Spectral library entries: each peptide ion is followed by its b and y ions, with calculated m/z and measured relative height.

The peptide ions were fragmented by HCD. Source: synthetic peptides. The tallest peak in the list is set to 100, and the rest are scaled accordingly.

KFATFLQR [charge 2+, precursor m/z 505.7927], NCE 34
175.119 23 y1
276.171 12 b2
282.169 1 y4(2+)
303.178 6 y2
332.692 1 y5(2+)
347.208 6 b3
368.211 1 y6(2+)
416.262 10 y3
441.745 1 y7(2+)
448.255 1 b4
563.330 16 y4
595.324 1 b5
664.378 31 y5
708.408 1 b6
735.415 100 y6
836.466 1 b7
882.483 84 y7

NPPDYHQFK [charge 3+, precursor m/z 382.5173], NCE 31
147.113 44 y1
280.153 19 y4(2+)
294.181 23 y2
361.685 29 y5(2+)
419.198 11 y6(2+)
422.240 21 y3
467.725 100 y7(2+)
516.251 6 y8(2+)
559.299 27 y4
722.362 31 y5
837.389 37 y6
934.442 9 y7

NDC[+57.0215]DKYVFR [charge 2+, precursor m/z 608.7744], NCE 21
175.119 17 y1
230.077 8 b2
322.187 18 y2
390.108 13 b3
421.256 15 y3
494.239 100 y7(2+)
505.135 19 b4
551.753 41 y8(2+)
584.319 38 y4
633.230 9 b5
712.414 28 y5
796.293 7 b6
827.441 15 y6
895.361 11 b7
987.472 12 y7
1042.430 8 b8

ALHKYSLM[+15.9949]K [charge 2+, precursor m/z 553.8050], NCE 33
147.113 79 y1
294.148 26 y2
322.187 40 b3
407.232 8 y3
407.235 8 b7(2+)
450.282 13 b4
461.744 100 y7(2+)
494.264 7 y4
518.286 15 y8(2+)
613.346 13 b5
657.328 36 y5
785.423 44 y6
813.462 19 b7
922.482 21 y7
960.497 13 b8

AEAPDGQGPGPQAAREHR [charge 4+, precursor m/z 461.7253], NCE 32
175.119 27 y1
201.087 50 b2
272.124 15 b3
312.178 23 y2
322.174 7 y8(3+)
369.177 3 b4
370.202 2 y6(2+)
373.532 36 y10(3+)
392.539 3 y11(3+)
434.231 7 y7(2+)
441.220 3 y3
482.757 42 y8(2+)
484.204 4 b5
511.268 61 y9(2+)
524.926 19 y15(3+)
541.225 9 b6
548.605 5 y16(3+)
559.794 84 y10(2+)
588.305 100 y11(2+)
652.334 6 y12(2+)
680.845 20 y13(2+)
726.305 3 b8
738.359 26 y14(2+)
786.885 1 y15(2+)

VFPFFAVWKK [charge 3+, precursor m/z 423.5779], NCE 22
147.113 2 y1
231.147 1 y3(2+)
247.144 11 b2
275.208 1 y2
280.681 1 y4(2+)
316.200 1 y5(2+)
344.197 1 b3
389.734 1 y6(2+)
461.287 2 y3
463.268 2 y7(2+)
491.265 1 b4
511.795 100 y8(2+)
560.355 1 y4
585.329 9 y9(2+)
631.393 2 y5
638.334 1 b5
709.371 1 b6
778.461 7 y6
925.529 2 y7
1022.582 1 y8

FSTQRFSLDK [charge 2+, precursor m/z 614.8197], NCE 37
147.113 100 y1
235.108 28 b2
262.140 85 y2
375.224 11 y3
462.256 12 y4
497.769 15 y8(2+)
541.285 30 y9(2+)
609.324 8 y5
620.315 37 b5
765.425 16 y6
767.383 7 b6
854.416 37 b7
893.484 16 y7
967.500 22 b8
994.532 41 y8
1081.564 49 y9
1082.526 83 b9

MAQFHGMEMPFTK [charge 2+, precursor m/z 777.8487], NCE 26
147.113 30 y1
203.085 8 b2
248.160 52 y2
331.143 50 b3
478.212 11 b4
492.282 86 y4
539.246 24 y9(2+)
580.738 8 b10(2+)
612.781 32 y10(2+)
615.271 46 b5
623.322 31 y5
672.292 9 b6
676.810 13 y11(2+)
712.328 11 y12(2+)
883.405 11 y7
932.375 51 b8
940.427 100 y8
1063.416 69 b9
1077.486 77 y9
1224.554 41 y10
1307.537 9 b11

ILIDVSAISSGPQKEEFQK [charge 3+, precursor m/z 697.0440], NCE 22
147.113 2 y1
227.175 58 b2
340.259 5 b3
422.240 1 y3
455.286 5 b4
545.780 2 y9(2+)
554.355 4 b5
589.296 2 y10(2+)
632.812 3 y11(2+)
680.325 3 y5
689.354 9 y12(2+)
724.873 7 y13(2+)
768.389 27 y14(2+)
817.923 13 y15(2+)
875.436 41 y16(2+)
931.978 100 y17(2+)
988.520 13 y18(2+)

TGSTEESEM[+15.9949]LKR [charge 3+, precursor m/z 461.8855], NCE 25
159.076 45 b2
175.119 14 y1
246.108 11 b3
390.208 12 y6(2+)
454.729 19 y7(2+)
519.250 29 y8(2+)
569.774 43 y9(2+)
613.290 100 y10(2+)
641.801 62 y11(2+)
908.451 6 y7

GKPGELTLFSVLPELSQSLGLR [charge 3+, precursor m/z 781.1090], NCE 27
186.124 11 b2
345.224 4 y3
458.309 3 y4
545.341 5 y5
550.309 64 y10(2+)
606.851 9 y11(2+)
673.399 16 y6
760.431 20 y7
796.456 4 b8
873.515 11 y8
1002.558 6 y9
1030.557 4 b10
1099.611 100 y10
1129.625 21 b11
1212.695 7 y11
1242.709 26 b12

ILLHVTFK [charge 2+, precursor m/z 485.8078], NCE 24
147.113 11 y1
227.175 56 b2
294.181 5 y2
316.182 8 y5(2+)
340.259 5 b3
372.724 42 y6(2+)
395.229 10 y3
429.266 45 y7(2+)
477.318 5 b4
494.297 13 y4
576.387 5 b5
631.356 39 y5
677.434 4 b6
744.440 100 y6
824.503 4 b7
857.524 23 y7

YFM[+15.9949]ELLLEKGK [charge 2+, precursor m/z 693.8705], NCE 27
147.113 11 y1
204.134 41 y2
311.139 45 b2
332.229 48 y3
458.174 32 b3
461.272 45 y4
538.805 96 y9(2+)
574.356 67 y5
587.217 30 b4
612.339 100 y10(2+)
687.440 87 y6
700.301 33 b5
800.524 50 y7
813.385 19 b6
926.469 11 b7
929.567 65 y8
1055.512 11 b8
1076.602 87 y9
1223.670 9 y10
1240.628 6 b10

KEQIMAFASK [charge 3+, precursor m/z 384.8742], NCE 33
147.113 59 y1
193.605 2 b3(2+)
226.629 7 y4(2+)
234.145 100 y2
258.145 19 b2
262.147 1 y5(2+)
305.182 82 y3
327.668 1 y6(2+)
386.203 47 b3
452.250 53 y4
499.287 83 b4
523.287 80 y5
630.328 11 b5
654.328 11 y6
701.365 5 b6